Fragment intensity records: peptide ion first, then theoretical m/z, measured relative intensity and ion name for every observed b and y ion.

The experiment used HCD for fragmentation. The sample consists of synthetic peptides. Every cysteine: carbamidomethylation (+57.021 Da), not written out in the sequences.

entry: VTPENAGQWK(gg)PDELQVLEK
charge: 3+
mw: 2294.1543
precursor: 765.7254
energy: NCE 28
mass: [147.113,201.123,276.155,389.239,488.308,535.790,616.366,656.859,729.451,749.899,842.439,858.493,877.957,904.434,934.979,973.520,983.458,999.500,1048.026,1070.573,1098.550,1225.596,1312.711,1498.790]
rel: [40,220,40,50,40,260,40,120,40,50,20,60,30,30,40,50,20,30,579,999,20,20,60,40]
assignment: ["y1","b2","y2","y3","y4","y9²⁺","y5","y10²⁺","y6","y11²⁺","y13²⁺","y7","y14²⁺","b15²⁺","y15²⁺","y8","b9","y16²⁺","y17²⁺","y9","y18²⁺","b10","y10","y11"]

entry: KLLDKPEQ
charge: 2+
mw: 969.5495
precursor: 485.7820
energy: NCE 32
mass: [147.076,242.186,276.119,355.270,373.172,470.297,501.267,598.392,616.294,729.378,824.488,842.462]
rel: [351,105,70,70,999,193,298,105,298,912,140,631]
assignment: ["y1","b2","y2","b3","y3","b4","y4","b5","y5","y6","b7","y7"]

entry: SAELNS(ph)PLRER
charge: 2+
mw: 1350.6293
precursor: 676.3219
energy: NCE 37
mass: [159.076,175.119,288.119,304.162,335.703,401.203,460.263,670.399]
rel: [839,829,999,270,519,100,60,360]
assignment: ["b2","y1","b3","y2","y5²⁺","b4","y3","y5"]

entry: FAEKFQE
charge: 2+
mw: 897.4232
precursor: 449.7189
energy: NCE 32
mass: [148.060,219.113,348.155,423.187,476.250,551.282,623.319,680.325,751.377]
rel: [450,749,140,410,999,709,230,759,919]
assignment: ["y1","b2","b3","y3","b4","y4","b5","y5","b6"]

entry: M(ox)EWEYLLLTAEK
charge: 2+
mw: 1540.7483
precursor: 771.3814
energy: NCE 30
mass: [147.113,276.155,277.085,347.193,448.240,463.165,561.324,592.207,674.408,755.271,787.492,868.355,950.556,981.439,1079.598,1265.678,1394.720]
rel: [130,230,959,330,699,839,659,290,599,90,609,120,999,90,949,699,100]
assignment: ["y1","y2","b2","y3","y4","b3","y5","b4","y6","b5","y7","b6","y8","b7","y9","y10","y11"]

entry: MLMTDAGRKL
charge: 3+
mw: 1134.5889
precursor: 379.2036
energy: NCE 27
mass: [132.102,245.132,260.197,272.682,330.195,380.719,416.298,446.239,473.319,502.781,544.357,659.383,760.431,891.472]
rel: [120,230,60,240,100,390,20,529,210,180,549,809,999,100]
assignment: ["y1","b2","y2","y5²⁺","y6²⁺","y7²⁺","y3","y8²⁺","y4","y9²⁺","y5","y6","y7","y8"]

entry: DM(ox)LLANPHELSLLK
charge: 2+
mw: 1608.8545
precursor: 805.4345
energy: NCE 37
mass: [147.113,260.197,263.070,373.281,376.154,420.253,460.313,468.779,489.238,560.275,573.397,702.440,839.499,936.551,1050.594,1121.631,1234.715,1347.799]
rel: [150,80,999,20,500,30,40,40,60,20,80,80,80,230,60,120,50,20]
assignment: ["y1","y2","b2","y3","b3","y7²⁺","y4","y8²⁺","b4","b5","y5","y6","y7","y8","y9","y10","y11","y12"]